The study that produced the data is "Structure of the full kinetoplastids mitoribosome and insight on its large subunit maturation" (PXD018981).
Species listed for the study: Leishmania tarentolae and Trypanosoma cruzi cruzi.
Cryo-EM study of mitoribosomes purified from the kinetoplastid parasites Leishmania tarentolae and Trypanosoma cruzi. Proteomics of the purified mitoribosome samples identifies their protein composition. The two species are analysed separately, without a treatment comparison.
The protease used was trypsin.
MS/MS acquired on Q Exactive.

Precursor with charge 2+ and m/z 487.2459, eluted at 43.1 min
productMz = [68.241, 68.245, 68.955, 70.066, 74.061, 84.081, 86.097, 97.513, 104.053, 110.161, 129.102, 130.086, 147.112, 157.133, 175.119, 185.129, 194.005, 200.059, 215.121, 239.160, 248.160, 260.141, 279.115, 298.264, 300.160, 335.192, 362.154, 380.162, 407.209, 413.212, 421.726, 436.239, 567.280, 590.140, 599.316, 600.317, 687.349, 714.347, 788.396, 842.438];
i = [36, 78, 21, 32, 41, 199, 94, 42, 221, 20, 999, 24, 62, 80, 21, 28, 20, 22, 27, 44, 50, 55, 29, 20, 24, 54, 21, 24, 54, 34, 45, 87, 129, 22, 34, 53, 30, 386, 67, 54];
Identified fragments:
ion	m/z
y1-H2O	129.102
y6	714.347
imm(M)	104.053
imm(K-NH3)	84.081
y5	567.280
y4	436.239
y1	147.112
b2	260.141
y7	842.438
y3	335.192
b3	407.209
y2	248.160
y7^2	421.726
imm(T)	74.061
y7-NH3^2	413.212
y1-NH3	130.086
int. FMT	380.162
int. FMT-H2O	362.154
First choice: MKFMTSTK [confident]
PTMs: none | Calculated mass: 972.4773 Da | Error: -0.0 ppm | Residues whose order the peaks leave open: none